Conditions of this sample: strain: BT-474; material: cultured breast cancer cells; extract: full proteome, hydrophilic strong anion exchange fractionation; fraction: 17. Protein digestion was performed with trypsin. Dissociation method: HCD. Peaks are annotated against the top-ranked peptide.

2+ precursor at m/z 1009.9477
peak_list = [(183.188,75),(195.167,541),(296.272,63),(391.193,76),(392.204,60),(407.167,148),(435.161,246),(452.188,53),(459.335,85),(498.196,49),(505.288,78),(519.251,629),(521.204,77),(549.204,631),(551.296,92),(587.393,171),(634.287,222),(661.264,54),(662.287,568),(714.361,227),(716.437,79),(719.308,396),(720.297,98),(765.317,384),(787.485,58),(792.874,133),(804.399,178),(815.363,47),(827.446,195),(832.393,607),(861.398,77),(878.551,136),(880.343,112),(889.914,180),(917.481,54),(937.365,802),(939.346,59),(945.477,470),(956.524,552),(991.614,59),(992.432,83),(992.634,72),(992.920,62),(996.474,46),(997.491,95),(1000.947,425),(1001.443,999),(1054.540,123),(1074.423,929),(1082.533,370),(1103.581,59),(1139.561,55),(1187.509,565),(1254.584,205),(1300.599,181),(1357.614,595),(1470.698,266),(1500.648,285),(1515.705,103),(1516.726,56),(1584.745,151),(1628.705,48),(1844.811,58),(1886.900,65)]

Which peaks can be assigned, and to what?
y3 = 391.193, a4 = 407.167, b4 = 435.161, y4 = 519.251, b5 = 549.204, b6 = 662.287, b7 = 719.308, y6 = 765.317, y14(2+) = 792.874, a8 = 804.399, b8-NH3 = 815.363, b8 = 832.393, y15(2+) = 861.398, y7 = 880.343, y16(2+) = 889.914, a9 = 917.481, y8 = 937.365, b9 = 945.477, precursor-H2O(2+) = 1000.947, precursor-NH3(2+) = 1001.443, a10 = 1054.540, y9 = 1074.423, b10 = 1082.533, b11 = 1139.561, y10 = 1187.509, b12 = 1254.584, y11 = 1300.599, y12 = 1357.614, y13 = 1470.698, b14 = 1500.648, y14 = 1584.745, b15 = 1628.705

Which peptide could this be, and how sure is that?
- [Gln->pyro-Glu]-QEGHNLGLLHGDMDQSER, probability 99%